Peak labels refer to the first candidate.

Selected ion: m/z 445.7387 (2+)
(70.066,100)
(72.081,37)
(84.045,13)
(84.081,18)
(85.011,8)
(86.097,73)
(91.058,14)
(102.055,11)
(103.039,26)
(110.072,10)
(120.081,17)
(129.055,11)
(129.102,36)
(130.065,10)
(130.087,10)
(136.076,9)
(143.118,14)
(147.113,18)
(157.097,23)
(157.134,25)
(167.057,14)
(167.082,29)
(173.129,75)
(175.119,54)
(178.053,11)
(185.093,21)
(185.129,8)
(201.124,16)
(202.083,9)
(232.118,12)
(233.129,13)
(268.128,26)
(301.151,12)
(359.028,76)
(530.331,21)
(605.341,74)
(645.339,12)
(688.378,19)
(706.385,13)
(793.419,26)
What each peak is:
  175.119 y1 +R
  605.341 y5
  706.385 y6 +T
  793.419 y7 +S
  185.093 b2 +PS
  688.378 y6-18
  167.082 b2-18
  268.128 b3-18
  157.097 a2
  70.066 immonium P
  72.081 immonium V
  120.081 immonium F
Sequences that fit:
1. PSTPSFVR - 98%
Elemental formula: C40H63N11O12 | Calculated monoisotopic mass: 889.4658 Da | Mass error: -3.3 ppm | Matched intensity: 43% | Organism: Saccharomyces cerevisiae | Observed mass: 889.463 Da | Residues whose order the peaks leave open: P4-V7

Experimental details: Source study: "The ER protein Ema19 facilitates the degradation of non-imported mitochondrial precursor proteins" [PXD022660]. Species in the dataset: Chlamydomonas reinhardtii and Saccharomyces cerevisiae. The peptides result from digestion with trypsin. The instrument in this experiment was Q Exactive HF. Processing: isotope clusters collapsed and converted to charge 1; other peaks left as measured.